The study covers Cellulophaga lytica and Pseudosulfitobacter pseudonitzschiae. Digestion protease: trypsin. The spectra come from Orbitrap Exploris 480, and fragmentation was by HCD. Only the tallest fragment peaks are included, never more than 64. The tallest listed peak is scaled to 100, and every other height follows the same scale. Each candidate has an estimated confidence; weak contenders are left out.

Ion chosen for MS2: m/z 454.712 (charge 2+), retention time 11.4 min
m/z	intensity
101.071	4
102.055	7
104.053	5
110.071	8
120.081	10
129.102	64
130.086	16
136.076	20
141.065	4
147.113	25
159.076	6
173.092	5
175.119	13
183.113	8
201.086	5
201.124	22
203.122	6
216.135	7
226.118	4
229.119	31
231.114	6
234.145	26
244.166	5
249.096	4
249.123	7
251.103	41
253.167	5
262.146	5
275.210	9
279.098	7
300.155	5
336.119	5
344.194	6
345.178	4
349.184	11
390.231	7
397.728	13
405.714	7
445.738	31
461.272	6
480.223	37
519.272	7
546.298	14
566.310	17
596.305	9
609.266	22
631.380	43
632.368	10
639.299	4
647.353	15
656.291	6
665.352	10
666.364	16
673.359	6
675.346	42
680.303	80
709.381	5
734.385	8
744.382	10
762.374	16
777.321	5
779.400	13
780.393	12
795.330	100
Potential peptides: {"IDAEMSSR": "almost certain, 99%"}
Molecular formula: C35H61N11O15S
Theoretical neutral mass: 907.4069 Da
Explained intensity: 34%
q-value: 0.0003
Species: Cellulophaga lytica
Cleavage: one end was not made by the enzyme
Order taken from the database: none
Peak identities: 102.055 imm. E, 104.053 imm. M, 175.119 y1, 201.124 a2, 229.119 b2, 300.155 b3, 349.184 y3, 480.223 y4, 609.266 y5, 680.303 y6, 777.321 y7-H2O, 795.330 y7